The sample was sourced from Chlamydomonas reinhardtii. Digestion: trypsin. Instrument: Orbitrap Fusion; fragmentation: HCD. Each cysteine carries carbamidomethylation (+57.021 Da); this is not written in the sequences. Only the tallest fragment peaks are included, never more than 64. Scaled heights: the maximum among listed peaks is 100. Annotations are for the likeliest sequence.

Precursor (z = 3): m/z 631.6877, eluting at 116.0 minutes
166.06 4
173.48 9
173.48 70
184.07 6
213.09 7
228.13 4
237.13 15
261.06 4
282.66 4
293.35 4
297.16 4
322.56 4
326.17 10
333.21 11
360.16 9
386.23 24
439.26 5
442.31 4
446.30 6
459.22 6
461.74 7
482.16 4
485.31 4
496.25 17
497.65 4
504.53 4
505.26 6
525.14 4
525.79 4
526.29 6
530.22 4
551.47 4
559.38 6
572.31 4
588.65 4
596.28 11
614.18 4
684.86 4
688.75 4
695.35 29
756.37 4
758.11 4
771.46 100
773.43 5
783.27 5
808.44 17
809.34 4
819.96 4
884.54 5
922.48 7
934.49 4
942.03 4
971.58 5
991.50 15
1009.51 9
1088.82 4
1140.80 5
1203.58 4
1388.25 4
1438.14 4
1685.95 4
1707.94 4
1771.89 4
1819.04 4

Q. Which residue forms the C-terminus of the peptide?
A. Lysine (K)

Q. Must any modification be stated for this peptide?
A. No modifications to list.

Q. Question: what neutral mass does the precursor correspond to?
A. Computed: 1892.041 Da. Method: (m/z − 1.00728) × 3.

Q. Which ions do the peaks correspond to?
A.
ion	m/z
y3	333.21
y4	446.30
y5	559.38
y7	771.46
y7++	386.23
y8	884.54
y9	971.58
b2	237.13
b5	596.28
b6	695.35
b7	808.44
b8	922.48
b8++	461.74
b9	1009.51
b9++	505.26
y15-H2O++	819.96
b9-H2O	991.50
b9-H2O++	496.25
int. PD	213.09
int. LN	228.13
int. LPD	326.17
int. PDF	360.16
int. LPDL	439.26
int. PDFV	459.22
int. PDLLS	526.29
int. PDFVL	572.31

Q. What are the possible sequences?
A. VHPDFVLNSLPDLLSVK
Conf.: firm, 99%

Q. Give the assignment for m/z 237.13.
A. The annotation at m/z 237.13 is b2, which stands for the first 2 residues (VH), charge 1+.

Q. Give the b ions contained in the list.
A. b2, b5, b6, b7, b8 and b9.